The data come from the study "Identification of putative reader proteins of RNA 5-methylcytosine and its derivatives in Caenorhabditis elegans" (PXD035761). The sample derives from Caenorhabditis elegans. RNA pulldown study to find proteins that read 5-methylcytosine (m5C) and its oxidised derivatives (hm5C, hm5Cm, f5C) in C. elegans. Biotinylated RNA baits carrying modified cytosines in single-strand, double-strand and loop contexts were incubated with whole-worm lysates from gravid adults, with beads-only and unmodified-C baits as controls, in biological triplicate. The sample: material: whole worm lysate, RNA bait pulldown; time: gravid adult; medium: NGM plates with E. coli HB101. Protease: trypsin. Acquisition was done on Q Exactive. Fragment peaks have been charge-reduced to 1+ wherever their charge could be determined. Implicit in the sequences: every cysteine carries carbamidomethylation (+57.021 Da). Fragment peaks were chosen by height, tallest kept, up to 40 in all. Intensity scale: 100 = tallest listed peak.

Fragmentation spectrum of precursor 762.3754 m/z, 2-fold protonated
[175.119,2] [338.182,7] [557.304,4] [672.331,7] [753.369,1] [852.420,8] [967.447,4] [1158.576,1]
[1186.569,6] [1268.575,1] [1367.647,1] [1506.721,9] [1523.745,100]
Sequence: RVSVDDGAGSIEYR, probability 90%
Modifications: none; Elemental formula: C63H102N20O24; Precursor mass error: -0.9 ppm; Explained intensity: 94%; Bond coverage: 6 of 13; Observed mass: 1522.736 Da; Order not shown by the fragments: S3-D5, G7-E12
Ion assignments: 1523.745 precursor, 852.420 y8, 672.331 b6, 338.182 y2, 1186.569 b12, 557.304 b5, 967.447 y9, 175.119 y1, 753.369 precursor-H2O++, 1367.647 y13, 1158.576 a12, 1268.575 y12